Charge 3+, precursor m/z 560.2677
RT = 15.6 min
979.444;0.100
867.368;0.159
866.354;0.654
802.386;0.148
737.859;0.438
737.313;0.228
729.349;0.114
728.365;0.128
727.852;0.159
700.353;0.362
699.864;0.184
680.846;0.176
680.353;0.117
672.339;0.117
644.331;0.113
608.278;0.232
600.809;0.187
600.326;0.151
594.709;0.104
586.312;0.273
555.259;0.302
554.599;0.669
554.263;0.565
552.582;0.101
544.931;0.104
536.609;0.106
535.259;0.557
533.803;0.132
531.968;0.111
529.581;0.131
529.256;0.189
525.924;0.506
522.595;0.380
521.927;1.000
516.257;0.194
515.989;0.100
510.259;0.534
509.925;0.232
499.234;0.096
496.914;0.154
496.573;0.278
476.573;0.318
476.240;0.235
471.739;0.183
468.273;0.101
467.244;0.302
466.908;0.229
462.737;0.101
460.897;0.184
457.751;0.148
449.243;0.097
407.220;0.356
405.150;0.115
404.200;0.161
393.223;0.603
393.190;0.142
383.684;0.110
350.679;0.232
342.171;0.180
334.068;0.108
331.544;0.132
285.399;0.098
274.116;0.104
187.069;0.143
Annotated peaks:
187.069: y2-H2O
274.116: a2
342.171: b5-NH3++
350.679: b5++
407.220: b6++
462.737: b7-H2O++
471.739: b7++
521.927: y13+++
554.263: precursor-H2O+++
554.599: precursor-NH3+++
586.312: b4
608.278: y6
672.339: b11++
700.353: b5
729.349: b12-NH3++
737.313: y7
737.859: b12++
802.386: b13++
866.354: y8
979.444: y9
Putative peptide: DWRKNIEEKSGMEG
Estimated confidence: almost certain
Runners-up: n/a
Modified residues: none
Formula: C70H111N21O25S
Monoisotopic mass: 1677.7781 Da
Share of listed intensity explained: 41%
Backbone bonds with an ion: 9 of 13
From protein: Troponin I, fast skeletal muscle (Tnni2, P13412)
Location: 160-173
Observed mass: 1677.781 Da

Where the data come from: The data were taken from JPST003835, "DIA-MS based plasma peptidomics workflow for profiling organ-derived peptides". Sample from Mus musculus. Sample details: material: muscle; extract: endogenous peptide extract. Digestion enzyme: none used. Source instrument: timsTOF HT.